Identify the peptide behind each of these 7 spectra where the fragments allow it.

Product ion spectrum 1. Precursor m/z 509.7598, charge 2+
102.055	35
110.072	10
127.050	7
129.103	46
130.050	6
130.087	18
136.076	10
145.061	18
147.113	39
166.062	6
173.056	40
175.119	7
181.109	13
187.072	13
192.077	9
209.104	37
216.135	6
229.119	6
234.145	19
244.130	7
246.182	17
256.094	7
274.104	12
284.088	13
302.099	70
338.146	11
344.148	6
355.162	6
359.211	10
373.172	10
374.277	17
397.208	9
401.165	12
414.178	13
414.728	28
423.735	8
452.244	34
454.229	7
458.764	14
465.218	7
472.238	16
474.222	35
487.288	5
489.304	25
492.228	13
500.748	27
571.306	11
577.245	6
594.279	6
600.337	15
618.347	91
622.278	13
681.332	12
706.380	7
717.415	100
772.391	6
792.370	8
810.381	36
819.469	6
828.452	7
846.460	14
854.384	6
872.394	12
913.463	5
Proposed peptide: DGEVEDKVK (almost certain, 99%)
Molecular formula: C42H71N11O18
Bond coverage: 8 of 8
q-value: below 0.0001
Protein's organism: Methanococcus maripaludis
Measured neutral mass: 1017.505 Da
Ions assigned:
immonium E: 102.055
y1-H2O: 129.103
y1-NH3: 130.087
a2: 145.061
y1: 147.113
b2: 173.056
int(GE): 187.072
int(DK-CO): 216.135
int(EV): 229.119
int(DK): 244.130
y2: 246.182
a3: 274.104
b3-H2O: 284.088
b3: 302.099
int(VED): 344.148
y6^2: 359.211
a4: 373.172
y3: 374.277
b4: 401.165
y7-H2O^2: 414.728
y7^2: 423.735
y8^2: 452.244
int(VEDK): 472.238
y4: 489.304
precursor-H2O^2: 500.748
y5-H2O: 600.337
y5: 618.347
y6: 717.415
y7-H2O: 828.452
y7: 846.460
b8-H2O: 854.384
b8: 872.394

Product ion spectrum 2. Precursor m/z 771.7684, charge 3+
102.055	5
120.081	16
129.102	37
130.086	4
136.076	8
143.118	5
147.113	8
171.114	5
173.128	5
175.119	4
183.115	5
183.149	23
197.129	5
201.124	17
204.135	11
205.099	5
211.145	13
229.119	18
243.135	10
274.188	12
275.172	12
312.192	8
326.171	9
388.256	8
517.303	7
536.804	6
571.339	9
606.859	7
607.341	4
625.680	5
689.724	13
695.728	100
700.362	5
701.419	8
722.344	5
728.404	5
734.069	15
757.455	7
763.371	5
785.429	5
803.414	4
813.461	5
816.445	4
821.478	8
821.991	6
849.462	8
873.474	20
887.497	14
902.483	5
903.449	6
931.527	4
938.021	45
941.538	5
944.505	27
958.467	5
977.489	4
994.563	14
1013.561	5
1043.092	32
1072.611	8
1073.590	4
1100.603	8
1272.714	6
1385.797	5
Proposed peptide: IDPLTMEKLSLKAGDAIEIAGK (about even, 50%); alternatively IDPLTMEKLSIKAGDAIEIAGK (about even, 50%)
Leucine and isoleucine cannot be told apart here.
Measured neutral mass: 2312.283 Da
Ions assigned for the leading candidate:
immonium E: 102.055
y1-H2O: 129.102
y1-NH3: 130.086
y1: 147.113
int(PL-CO): 183.149
a2: 201.124
y2: 204.135
int(PL): 211.145
b2: 229.119
int(IE): 243.135
y3: 275.172
int(PLT): 312.192
b3: 326.171
y4: 388.256
y5: 517.303
y11^2: 536.804
y20^3: 695.728
y7: 701.419
y21^3: 734.069
y15^2: 757.455
y16-NH3^2: 813.461
y8: 816.445
y9: 873.474
y17^2: 887.497
y18^2: 938.021
y10: 944.505
y19^2: 994.563
y20^2: 1043.092
y11: 1072.611
y21^2: 1100.603
y13: 1272.714
y14: 1385.797

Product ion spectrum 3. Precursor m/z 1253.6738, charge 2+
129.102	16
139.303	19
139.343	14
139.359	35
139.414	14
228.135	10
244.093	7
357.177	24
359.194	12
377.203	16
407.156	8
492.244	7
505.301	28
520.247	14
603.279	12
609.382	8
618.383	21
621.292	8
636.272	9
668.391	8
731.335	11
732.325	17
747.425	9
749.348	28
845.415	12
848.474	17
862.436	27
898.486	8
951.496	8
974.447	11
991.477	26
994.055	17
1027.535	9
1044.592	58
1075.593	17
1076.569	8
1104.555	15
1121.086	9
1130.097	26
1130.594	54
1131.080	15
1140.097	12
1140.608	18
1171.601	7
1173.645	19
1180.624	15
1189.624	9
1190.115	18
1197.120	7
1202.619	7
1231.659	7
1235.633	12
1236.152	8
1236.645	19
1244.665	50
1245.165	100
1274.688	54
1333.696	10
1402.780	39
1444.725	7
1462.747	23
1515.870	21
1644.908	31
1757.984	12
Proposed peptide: INEYTQIELKTEPVTELKETK (almost certain, 99%)
Molecular formula: C111H184N26O39
Bond coverage: 19 of 20
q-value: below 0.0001
Protein's organism: Methanococcus maripaludis
Measured neutral mass: 2505.333 Da
Ions assigned:
y1-H2O: 129.102
b2: 228.135
int(NE): 244.093
b3: 357.177
y3-H2O: 359.194
y3: 377.203
int(NEY): 407.156
a4: 492.244
y4: 505.301
b4: 520.247
b5-H2O: 603.279
y5: 618.383
b5: 621.292
b6-H2O: 731.335
b6-NH3: 732.325
y6: 747.425
b6: 749.348
b7-NH3: 845.415
y7: 848.474
b7: 862.436
b8-NH3: 974.447
b8: 991.477
y17^2: 994.055
y9: 1044.592
y18^2: 1075.593
a9: 1076.569
b9: 1104.555
b19-H2O^2: 1121.086
b19^2: 1130.097
b19^2+i: 1130.594
y19^2: 1140.097
y19^2+i: 1140.608
b20-H2O^2: 1171.601
y10: 1173.645
b20^2: 1180.624
y20^2: 1197.120
precursor-H2O^2: 1244.665
precursor-NH3^2: 1245.165
y11: 1274.688
b11: 1333.696
y12: 1402.780
b12-H2O: 1444.725
b12: 1462.747
y13: 1515.870
y14: 1644.908
y15: 1757.984

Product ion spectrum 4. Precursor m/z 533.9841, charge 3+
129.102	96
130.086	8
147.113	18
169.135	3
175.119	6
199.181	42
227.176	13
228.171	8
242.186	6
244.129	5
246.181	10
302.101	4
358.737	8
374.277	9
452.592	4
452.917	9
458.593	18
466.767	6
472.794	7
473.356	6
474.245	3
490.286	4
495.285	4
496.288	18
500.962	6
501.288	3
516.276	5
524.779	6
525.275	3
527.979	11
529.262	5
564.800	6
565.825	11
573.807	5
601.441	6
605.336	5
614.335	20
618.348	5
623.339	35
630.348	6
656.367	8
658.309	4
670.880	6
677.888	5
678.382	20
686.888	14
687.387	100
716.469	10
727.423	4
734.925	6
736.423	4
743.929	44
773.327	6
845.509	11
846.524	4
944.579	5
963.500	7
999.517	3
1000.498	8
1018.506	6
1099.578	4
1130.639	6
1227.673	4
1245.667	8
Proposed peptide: ILKDGEVEDKVKVK (almost certain, 99%)
Molecular formula: C71H126N18O23
Bond coverage: 11 of 13
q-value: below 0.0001
Protein's organism: Methanococcus maripaludis
Measured neutral mass: 1598.930 Da
Ions assigned:
y1-H2O: 129.102
y1-NH3: 130.086
y1: 147.113
b3-H2O^2: 169.135
a2: 199.181
b2: 227.176
y2-H2O: 228.171
int(LK): 242.186
int(KD): 244.129
y2: 246.181
int(DGE): 302.101
y6^2: 358.737
y3: 374.277
y12^3: 458.593
y8^2: 472.794
y13^3: 496.288
precursor-H2O^3: 527.979
y10^2: 565.825
y5: 601.441
y11-H2O^2: 614.335
y11^2: 623.339
b6: 656.367
b12^2: 677.888
y12-H2O^2: 678.382
y12^2: 687.387
y6: 716.469
b13^2: 727.423
y13-H2O^2: 734.925
y13^2: 743.929
y7: 845.509
y8: 944.579
y10: 1130.639
y11-H2O: 1227.673
y11: 1245.667

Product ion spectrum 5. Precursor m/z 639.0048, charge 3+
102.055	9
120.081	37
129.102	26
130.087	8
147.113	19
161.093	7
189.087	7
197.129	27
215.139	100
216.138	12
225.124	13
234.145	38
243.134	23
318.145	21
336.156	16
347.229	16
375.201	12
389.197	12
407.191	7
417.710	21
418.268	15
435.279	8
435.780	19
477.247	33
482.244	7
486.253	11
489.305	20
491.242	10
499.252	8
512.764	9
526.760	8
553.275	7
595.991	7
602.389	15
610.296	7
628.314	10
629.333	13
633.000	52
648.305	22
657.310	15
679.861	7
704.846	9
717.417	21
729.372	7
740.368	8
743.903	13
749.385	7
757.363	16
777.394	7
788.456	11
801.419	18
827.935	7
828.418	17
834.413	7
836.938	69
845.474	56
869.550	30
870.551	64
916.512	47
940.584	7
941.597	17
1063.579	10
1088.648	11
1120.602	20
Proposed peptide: ELADKTHGFAGADLAALSK (almost certain, 99%)
Molecular formula: C84H135N23O28
Bond coverage: 18 of 18
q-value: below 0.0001
Protein's organism: Methanococcus maripaludis
Measured neutral mass: 1913.993 Da
Ions assigned:
a1: 102.055
immonium F: 120.081
y1-H2O: 129.102
y1-NH3: 130.087
y1: 147.113
a2: 215.139
b2-H2O: 225.124
y2: 234.145
b2: 243.134
y3: 347.229
b7-H2O^2: 389.197
b8-H2O^2: 417.710
y4: 418.268
y5: 489.305
b9-H2O^2: 491.242
b10-H2O^2: 526.760
y18^3: 595.991
y6: 602.389
y13^2: 629.333
precursor-H2O^3: 633.000
b13-H2O^2: 648.305
b13^2: 657.310
y14^2: 679.861
b14-H2O^2: 704.846
y7: 717.417
b15-H2O^2: 740.368
y15^2: 743.903
b7-H2O: 777.394
y8: 788.456
y16^2: 801.419
y17-H2O^2: 827.935
y17-NH3^2: 828.418
b8-H2O: 834.413
y17^2: 836.938
y9: 845.474
y10: 916.512
y11: 1063.579
y12: 1120.602

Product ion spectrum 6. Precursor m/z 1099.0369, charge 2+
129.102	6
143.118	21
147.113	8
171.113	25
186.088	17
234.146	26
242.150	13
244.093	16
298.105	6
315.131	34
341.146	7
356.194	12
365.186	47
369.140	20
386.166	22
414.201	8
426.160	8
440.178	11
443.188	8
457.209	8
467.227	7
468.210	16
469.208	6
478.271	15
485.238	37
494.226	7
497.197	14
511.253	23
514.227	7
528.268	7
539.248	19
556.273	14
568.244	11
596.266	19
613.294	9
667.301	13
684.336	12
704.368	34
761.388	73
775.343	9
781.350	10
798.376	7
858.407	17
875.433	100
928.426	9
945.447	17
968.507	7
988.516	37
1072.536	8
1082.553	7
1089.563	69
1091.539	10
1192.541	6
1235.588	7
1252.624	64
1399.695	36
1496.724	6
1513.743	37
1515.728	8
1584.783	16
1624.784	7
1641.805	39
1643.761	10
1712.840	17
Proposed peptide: AVANEAGANFYTINGPEIMSK (about even, 50%); alternatively AVANEAGANFYTINGPELMSK (about even, 50%)
Leucine and isoleucine cannot be told apart here.
Measured neutral mass: 2196.059 Da
Ions assigned for the leading candidate:
y1-H2O: 129.102
a2: 143.118
y1: 147.113
b2: 171.113
int(AN): 186.088
y2: 234.146
b3: 242.150
int(NE): 244.093
int(ANE): 315.131
b4: 356.194
y3: 365.186
int(ANEA): 386.166
int(VANE): 414.201
b5-H2O: 467.227
b5-NH3: 468.210
y4: 478.271
b5: 485.238
b6-NH3: 539.248
b6: 556.273
b7-NH3: 596.266
b7: 613.294
b8-NH3: 667.301
b8: 684.336
y6: 704.368
y7: 761.388
b9-NH3: 781.350
b9: 798.376
y8-NH3: 858.407
y8: 875.433
b10-NH3: 928.426
b10: 945.447
y9: 988.516
y10-NH3: 1072.536
y10: 1089.563
b12-NH3: 1192.541
y11: 1252.624
y12: 1399.695
y13-NH3: 1496.724
y13: 1513.743
y14: 1584.783
y15-NH3: 1624.784
y15: 1641.805
y16: 1712.840

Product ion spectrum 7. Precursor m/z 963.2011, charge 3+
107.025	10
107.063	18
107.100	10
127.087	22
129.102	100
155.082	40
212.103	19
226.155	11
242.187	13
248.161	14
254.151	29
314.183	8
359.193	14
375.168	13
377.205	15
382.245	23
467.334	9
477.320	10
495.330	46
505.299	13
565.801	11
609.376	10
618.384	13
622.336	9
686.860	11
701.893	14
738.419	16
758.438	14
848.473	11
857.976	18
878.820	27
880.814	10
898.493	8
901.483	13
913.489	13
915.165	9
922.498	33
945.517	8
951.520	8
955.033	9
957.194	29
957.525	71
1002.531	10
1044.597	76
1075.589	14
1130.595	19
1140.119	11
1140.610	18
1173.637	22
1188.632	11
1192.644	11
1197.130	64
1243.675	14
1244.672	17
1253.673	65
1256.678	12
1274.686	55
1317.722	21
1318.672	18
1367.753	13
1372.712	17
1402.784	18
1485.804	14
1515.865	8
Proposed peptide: GPVKINEYTQIELKTEPVTELKETK (almost certain, 99%)
Molecular formula: C129H215N31O43
Bond coverage: 20 of 24
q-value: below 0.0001
Protein's organism: Methanococcus maripaludis
Measured neutral mass: 2886.581 Da
Ions assigned:
a2: 127.087
y1-H2O: 129.102
b2: 155.082
a3: 226.155
int(KI): 242.187
y2: 248.161
b3: 254.151
y3-H2O: 359.193
y3: 377.205
b4: 382.245
a5: 467.334
b5-H2O: 477.320
b5: 495.330
y4: 505.299
b10^2: 565.801
b6: 609.376
y5: 618.384
b11^2: 622.336
b12^2: 686.860
y12^2: 701.893
b7: 738.419
y13^2: 758.438
y7: 848.473
b15^2: 857.976
y22^3: 878.820
b8: 901.483
b16-H2O^2: 913.489
b16^2: 922.498
precursor-H2O^3: 957.194
precursor-NH3^3: 957.525
b9: 1002.531
y9: 1044.597
y18^2: 1075.589
b10: 1130.595
y19^2: 1140.119
y10: 1173.637
y20-NH3^2: 1188.632
y20^2: 1197.130
b11: 1243.675
y21-H2O^2: 1244.672
y21^2: 1253.673
y11-H2O: 1256.678
y11: 1274.686
y22^2: 1317.722
b12: 1372.712
y12: 1402.784
b13: 1485.804
y13: 1515.865

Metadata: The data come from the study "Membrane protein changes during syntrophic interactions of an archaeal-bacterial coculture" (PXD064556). The study's record names Nitratidesulfovibrio vulgaris str. Hildenborough and Methanococcus maripaludis S2. Sample conditions: treatment: monoculture; material: whole cells; medium: CCMA medium, anaerobic, 37 °C; time: stationary phase. Proteolysis: trypsin. Which instrument and fragmentation? Orbitrap Exploris 480 and HCD.